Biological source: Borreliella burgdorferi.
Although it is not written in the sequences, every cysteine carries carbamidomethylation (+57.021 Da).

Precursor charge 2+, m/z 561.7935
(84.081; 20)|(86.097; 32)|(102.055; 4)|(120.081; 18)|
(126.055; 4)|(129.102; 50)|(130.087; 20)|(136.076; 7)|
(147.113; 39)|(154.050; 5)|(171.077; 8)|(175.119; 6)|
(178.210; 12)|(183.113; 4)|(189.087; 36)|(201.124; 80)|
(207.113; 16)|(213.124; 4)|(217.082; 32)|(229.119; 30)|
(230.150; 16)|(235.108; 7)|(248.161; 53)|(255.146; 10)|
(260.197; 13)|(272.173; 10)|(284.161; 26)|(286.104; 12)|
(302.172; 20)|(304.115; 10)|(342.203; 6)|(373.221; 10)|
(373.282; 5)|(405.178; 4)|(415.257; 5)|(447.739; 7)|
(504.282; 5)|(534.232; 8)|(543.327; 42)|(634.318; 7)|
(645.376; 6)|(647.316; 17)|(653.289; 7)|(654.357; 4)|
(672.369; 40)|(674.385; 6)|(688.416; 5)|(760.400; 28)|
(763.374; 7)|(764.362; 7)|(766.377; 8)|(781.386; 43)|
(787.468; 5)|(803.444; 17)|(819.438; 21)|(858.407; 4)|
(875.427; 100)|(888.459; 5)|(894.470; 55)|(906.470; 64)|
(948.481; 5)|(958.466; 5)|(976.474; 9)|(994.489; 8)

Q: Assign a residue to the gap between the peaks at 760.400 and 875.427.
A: Observed difference: 115.027. Matching residue: aspartate (D). Residue mass: 115.027.

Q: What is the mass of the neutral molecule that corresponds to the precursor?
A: 1121.572 Da [(m/z − 1.00728) × 2].

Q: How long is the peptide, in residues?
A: Length: 9 residues.

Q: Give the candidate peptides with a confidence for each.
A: LN[Deamidated]N[Deamidated]FRLDTK, almost certain, 98%

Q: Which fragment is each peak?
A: 84.08 imm. K-NH3, 86.10 imm. L/I, 120.08 imm. F, 129.10 y1-H2O, 130.09 y1-NH3, 147.11 y1, 189.09 int. DT-CO, 201.12 a2, 217.08 int. DT, 229.12 b2, 230.15 y2-H2O, 248.16 y2, 447.74 y7 2+, 534.23 int. N[Deamidated]N[Deamidated]FR, 647.32 b5, 760.40 b6, 858.41 b7-NH3, 875.43 b7, 894.47 y7, 948.48 a8, 958.47 b8-H2O, 976.47 b8